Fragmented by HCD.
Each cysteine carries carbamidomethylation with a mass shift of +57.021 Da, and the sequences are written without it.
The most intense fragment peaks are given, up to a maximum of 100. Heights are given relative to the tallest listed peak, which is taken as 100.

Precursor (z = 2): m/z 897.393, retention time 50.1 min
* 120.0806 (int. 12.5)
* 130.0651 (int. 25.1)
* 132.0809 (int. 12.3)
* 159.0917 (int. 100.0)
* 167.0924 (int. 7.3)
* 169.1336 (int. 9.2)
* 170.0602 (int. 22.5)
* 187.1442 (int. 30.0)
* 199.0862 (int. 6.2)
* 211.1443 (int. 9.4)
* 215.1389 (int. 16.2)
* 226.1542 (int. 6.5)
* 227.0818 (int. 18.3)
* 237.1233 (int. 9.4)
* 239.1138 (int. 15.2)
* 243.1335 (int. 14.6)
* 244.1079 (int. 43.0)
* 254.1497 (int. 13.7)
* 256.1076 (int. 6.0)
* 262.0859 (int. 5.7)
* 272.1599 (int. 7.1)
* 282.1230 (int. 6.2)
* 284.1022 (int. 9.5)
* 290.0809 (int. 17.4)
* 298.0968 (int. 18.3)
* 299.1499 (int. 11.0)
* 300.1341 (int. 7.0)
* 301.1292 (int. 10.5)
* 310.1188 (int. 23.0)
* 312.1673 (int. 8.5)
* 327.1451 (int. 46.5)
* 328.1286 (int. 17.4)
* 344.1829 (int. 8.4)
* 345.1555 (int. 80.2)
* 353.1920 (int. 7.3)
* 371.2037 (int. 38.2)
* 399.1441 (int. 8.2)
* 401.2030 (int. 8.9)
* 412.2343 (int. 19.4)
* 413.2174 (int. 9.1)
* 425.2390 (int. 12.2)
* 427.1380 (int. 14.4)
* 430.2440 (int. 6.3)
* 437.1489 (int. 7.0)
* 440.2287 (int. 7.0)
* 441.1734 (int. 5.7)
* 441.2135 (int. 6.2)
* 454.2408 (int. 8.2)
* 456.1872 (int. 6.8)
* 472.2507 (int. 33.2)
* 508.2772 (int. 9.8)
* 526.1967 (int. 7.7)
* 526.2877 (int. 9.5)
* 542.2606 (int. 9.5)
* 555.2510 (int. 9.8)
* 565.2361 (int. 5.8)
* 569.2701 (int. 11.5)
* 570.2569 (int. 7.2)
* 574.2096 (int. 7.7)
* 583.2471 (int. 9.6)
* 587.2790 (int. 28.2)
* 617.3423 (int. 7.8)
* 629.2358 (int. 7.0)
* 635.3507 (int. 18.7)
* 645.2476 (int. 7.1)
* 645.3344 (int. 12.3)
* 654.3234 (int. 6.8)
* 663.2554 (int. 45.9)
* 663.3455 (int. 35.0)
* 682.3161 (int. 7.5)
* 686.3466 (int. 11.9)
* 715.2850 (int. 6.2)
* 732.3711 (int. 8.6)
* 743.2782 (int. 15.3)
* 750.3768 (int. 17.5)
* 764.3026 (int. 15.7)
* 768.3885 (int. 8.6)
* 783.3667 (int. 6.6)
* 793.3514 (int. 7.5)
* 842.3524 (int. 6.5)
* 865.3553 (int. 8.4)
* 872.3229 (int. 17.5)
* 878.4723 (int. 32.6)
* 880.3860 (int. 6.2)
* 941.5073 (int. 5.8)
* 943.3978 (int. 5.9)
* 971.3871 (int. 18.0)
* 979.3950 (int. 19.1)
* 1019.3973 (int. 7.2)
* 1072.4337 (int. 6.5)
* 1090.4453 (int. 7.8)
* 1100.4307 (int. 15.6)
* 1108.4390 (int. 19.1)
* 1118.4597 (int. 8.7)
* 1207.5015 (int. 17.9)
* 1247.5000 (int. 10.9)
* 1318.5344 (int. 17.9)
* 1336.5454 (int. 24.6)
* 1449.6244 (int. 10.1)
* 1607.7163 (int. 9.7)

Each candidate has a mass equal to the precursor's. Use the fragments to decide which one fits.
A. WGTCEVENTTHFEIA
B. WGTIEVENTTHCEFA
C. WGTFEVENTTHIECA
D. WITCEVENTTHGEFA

B. Matched b and y ions stand at 4 for A, 15 for B, 4 for C and 2 for D.

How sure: 0.99
Ion assignments: 237.1233 (y2); 526.1967 (y4); 663.2554 (y5); 764.3026 (y6); 865.3553 (y7); 979.3950 (y8); 1108.4390 (y9); 1207.5015 (y10); 1336.5454 (y11); 1449.6244 (y12); 1607.7163 (y14); 244.1079 (b2); 345.1555 (b3); 587.2790 (b5); 686.3466 (b6); 645.2476 (y5-H2O); 1318.5344 (y11-H2O); 327.1451 (b3-H2O); 440.2287 (b4-H2O); 569.2701 (b5-H2O); 254.1497 (int GTI-H2O); 272.1599 (int GTI); 344.1829 (int TIE); 399.1441 (int THC); 401.2030 (int GTIE); 427.1380 (int HCE); 437.1489 (int CEF); 574.2096 (int HCEF); 120.0806 (Imm-F); 159.0917 (Imm-W)